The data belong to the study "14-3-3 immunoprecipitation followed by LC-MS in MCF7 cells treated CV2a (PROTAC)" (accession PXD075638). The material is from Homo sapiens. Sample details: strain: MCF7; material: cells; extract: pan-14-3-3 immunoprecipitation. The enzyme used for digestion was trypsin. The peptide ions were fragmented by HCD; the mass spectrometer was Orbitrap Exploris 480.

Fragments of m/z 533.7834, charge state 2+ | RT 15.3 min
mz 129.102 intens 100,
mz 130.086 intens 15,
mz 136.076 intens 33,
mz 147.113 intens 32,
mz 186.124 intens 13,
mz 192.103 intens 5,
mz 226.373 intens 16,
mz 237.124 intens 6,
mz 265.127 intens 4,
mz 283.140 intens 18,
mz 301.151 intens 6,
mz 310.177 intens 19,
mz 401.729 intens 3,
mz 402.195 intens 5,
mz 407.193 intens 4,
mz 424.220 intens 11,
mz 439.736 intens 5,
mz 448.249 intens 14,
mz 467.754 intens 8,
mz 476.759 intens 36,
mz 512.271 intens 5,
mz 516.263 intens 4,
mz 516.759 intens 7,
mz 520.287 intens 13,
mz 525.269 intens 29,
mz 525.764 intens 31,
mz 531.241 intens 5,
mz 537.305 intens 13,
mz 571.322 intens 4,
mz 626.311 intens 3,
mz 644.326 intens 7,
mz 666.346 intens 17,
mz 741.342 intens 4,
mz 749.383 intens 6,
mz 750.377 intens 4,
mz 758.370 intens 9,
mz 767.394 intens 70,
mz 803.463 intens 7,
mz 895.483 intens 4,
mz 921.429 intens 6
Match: NGKTELNYK (0.99)
Precursor neutral mass: 1065.552 Da; Termini: one end was not made by the enzyme; Order not shown by the fragments: none
What each peak is:
mz 129.102 intens 100 <y1-H2O>,
mz 130.086 intens 15 <y1-NH3>,
mz 136.076 intens 33 <Y immonium>,
mz 147.113 intens 32 <y1>,
mz 186.124 intens 13 <int. GK>,
mz 192.103 intens 5 <unassigned>,
mz 226.373 intens 16 <unassigned>,
mz 237.124 intens 6 <unassigned>,
mz 265.127 intens 4 <unassigned>,
mz 283.140 intens 18 <b3-NH3>,
mz 301.151 intens 6 <unassigned>,
mz 310.177 intens 19 <y2>,
mz 401.729 intens 3 <unassigned>,
mz 402.195 intens 5 <unassigned>,
mz 407.193 intens 4 <y3-NH3>,
mz 424.220 intens 11 <y3>,
mz 439.736 intens 5 <y7-NH3(2+)>,
mz 448.249 intens 14 <y7(2+)>,
mz 467.754 intens 8 <y8-H2O(2+)>,
mz 476.759 intens 36 <y8(2+)>,
mz 512.271 intens 5 <unassigned>,
mz 516.263 intens 4 <unassigned>,
mz 516.759 intens 7 <unassigned>,
mz 520.287 intens 13 <unassigned>,
mz 525.269 intens 29 <precursor-NH3(2+)>,
mz 525.764 intens 31 <unassigned>,
mz 531.241 intens 5 <unassigned>,
mz 537.305 intens 13 <y4>,
mz 571.322 intens 4 <unassigned>,
mz 626.311 intens 3 <b6-NH3>,
mz 644.326 intens 7 <unassigned>,
mz 666.346 intens 17 <y5>,
mz 741.342 intens 4 <unassigned>,
mz 749.383 intens 6 <y6-H2O>,
mz 750.377 intens 4 <unassigned>,
mz 758.370 intens 9 <unassigned>,
mz 767.394 intens 70 <y6>,
mz 803.463 intens 7 <unassigned>,
mz 895.483 intens 4 <y7>,
mz 921.429 intens 6 <unassigned>